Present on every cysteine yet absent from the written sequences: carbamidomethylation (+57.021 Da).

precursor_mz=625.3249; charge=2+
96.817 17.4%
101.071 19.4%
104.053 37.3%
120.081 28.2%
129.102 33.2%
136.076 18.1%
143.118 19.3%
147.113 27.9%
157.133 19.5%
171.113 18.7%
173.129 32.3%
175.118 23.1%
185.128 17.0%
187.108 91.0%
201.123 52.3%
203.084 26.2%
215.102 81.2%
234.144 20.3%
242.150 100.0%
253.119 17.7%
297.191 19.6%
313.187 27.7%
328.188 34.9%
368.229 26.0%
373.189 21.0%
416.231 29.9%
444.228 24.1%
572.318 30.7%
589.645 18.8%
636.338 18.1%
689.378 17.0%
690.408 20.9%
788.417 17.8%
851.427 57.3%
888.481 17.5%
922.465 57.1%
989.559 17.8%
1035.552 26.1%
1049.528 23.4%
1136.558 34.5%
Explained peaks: y1 147.11, y2 234.14, y6 636.34, y8 851.43, y9 922.47, y10 1035.55, b2 215.10, b3 328.19, y1-H2O 129.10, a2 187.11, imm. Q 101.07, imm. M 104.05
Proposed peptide: DVLASQSLAMSK
Match probability: 99%
Modifications: none; Theoretical neutral mass: 1248.6384 Da; Mass error: -2.5 ppm; Matched intensity: 41%; Backbone bonds with an ion: 6 of 11; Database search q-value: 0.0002; Order taken from the database: D1-V2, S5-Q6, S7-M10

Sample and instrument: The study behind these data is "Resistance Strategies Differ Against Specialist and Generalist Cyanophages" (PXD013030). Sample details: organism: Synechococcus; treatment: cyanophage infection. Protease for the digest: trypsin. Spectra were recorded on Q Exactive using HCD fragmentation.